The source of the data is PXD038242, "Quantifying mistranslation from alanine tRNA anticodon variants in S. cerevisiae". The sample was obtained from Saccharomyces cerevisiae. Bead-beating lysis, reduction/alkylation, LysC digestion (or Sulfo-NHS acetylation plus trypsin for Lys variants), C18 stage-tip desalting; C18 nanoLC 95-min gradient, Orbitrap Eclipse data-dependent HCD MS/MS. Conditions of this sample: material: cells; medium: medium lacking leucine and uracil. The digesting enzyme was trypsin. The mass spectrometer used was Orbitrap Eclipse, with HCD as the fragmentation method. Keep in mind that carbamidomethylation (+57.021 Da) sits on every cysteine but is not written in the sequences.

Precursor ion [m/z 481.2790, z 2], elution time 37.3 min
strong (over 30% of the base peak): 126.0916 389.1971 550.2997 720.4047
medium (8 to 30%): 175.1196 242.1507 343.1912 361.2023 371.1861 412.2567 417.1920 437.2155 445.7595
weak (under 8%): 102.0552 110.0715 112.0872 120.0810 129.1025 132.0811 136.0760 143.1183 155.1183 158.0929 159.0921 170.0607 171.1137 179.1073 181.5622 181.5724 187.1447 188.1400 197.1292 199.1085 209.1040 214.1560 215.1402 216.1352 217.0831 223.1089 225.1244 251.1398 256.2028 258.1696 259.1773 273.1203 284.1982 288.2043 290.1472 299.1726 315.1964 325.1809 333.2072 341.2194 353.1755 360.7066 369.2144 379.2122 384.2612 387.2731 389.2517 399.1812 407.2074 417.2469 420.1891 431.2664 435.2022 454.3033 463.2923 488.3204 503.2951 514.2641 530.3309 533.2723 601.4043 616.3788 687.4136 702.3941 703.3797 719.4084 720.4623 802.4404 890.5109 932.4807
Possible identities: {"AK[+42.0106]K[+42.0106]LFDR": "probable, 90%"}
PTMs: acetylation on K2 and acetylation on K3 | Chemical formula: C44H72N12O12 | Share of listed intensity explained: 69% | Cleavages seen: 6 of 6 | From protein: Saccharopine dehydrogenase [NAD(+), L-lysine-forming] (LYS1, P38998) | Residues: 356-362 | Protein's organism: Saccharomyces cerevisiae | Neutral mass: 960.543 Da
Fragment assignments: [(175.1196, "y1"), (290.1472, "y2"), (437.2155, "y3"), (550.2997, "y4"), (720.4047, "y5"), (360.7066, "y5²⁺"), (890.5109, "y6"), (445.7595, "y6²⁺"), (242.1507, "b2"), (412.2567, "b3"), (158.0929, "y1-NH3"), (273.1203, "y2-NH3"), (420.1891, "y3-NH3"), (533.2723, "y4-NH3"), (702.3941, "y5-H2O"), (703.3797, "y5-NH3"), (225.1244, "b2-NH3"), (214.1560, "a2"), (384.2612, "a3"), (256.2028, "internal-K[+42.0106]L-CO"), (284.1982, "internal-K[+42.0106]L"), (341.2194, "internal-K[+42.0106]K[+42.0106]"), (431.2664, "internal-K[+42.0106]LF"), (454.3033, "internal-K[+42.0106]K[+42.0106]L"), (112.0872, "Imm-R-NH3"), (120.0810, "Imm-F"), (126.0916, "Imm-K(ac)-NH3"), (143.1183, "Imm-K(ac)")]